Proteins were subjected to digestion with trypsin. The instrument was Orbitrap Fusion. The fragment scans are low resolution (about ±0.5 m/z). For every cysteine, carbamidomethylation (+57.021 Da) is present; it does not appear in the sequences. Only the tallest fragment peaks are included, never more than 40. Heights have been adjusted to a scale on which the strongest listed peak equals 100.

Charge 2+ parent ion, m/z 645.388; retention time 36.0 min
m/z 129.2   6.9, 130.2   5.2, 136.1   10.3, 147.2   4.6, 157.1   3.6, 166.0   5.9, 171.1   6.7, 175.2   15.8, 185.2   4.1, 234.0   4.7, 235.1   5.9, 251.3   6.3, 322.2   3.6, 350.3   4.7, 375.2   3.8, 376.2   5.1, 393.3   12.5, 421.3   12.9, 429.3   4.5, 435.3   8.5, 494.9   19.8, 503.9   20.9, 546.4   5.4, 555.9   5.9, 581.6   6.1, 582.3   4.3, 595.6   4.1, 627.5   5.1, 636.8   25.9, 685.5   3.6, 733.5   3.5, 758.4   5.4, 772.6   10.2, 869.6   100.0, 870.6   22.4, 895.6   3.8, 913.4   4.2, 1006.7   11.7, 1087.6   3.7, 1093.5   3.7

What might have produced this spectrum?
VAIHPSQVAVIR, high

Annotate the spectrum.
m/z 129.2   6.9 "?", 130.2   5.2 "?", 136.1   10.3 "?", 147.2   4.6 "?", 157.1   3.6 "y1-H2O", 166.0   5.9 "?", 171.1   6.7 "b2", 175.2   15.8 "y1", 185.2   4.1 "?", 234.0   4.7 "?", 235.1   5.9 "?", 251.3   6.3 "?", 322.2   3.6 "?", 350.3   4.7 "?", 375.2   3.8 "?", 376.2   5.1 "?", 393.3   12.5 "a4", 421.3   12.9 "b4", 429.3   4.5 "?", 435.3   8.5 "y8(2+)", 494.9   19.8 "y9-H2O(2+)", 503.9   20.9 "y9(2+)", 546.4   5.4 "?", 555.9   5.9 "?", 581.6   6.1 "?", 582.3   4.3 "?", 595.6   4.1 "?", 627.5   5.1 "?", 636.8   25.9 "parent-H2O(2+)", 685.5   3.6 "y6", 733.5   3.5 "b7", 758.4   5.4 "?", 772.6   10.2 "y7", 869.6   100.0 "y8", 870.6   22.4 "y8 13C", 895.6   3.8 "?", 913.4   4.2 "?", 1006.7   11.7 "y9", 1087.6   3.7 "?", 1093.5   3.7 "?"

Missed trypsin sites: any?
Missed cleavages: none.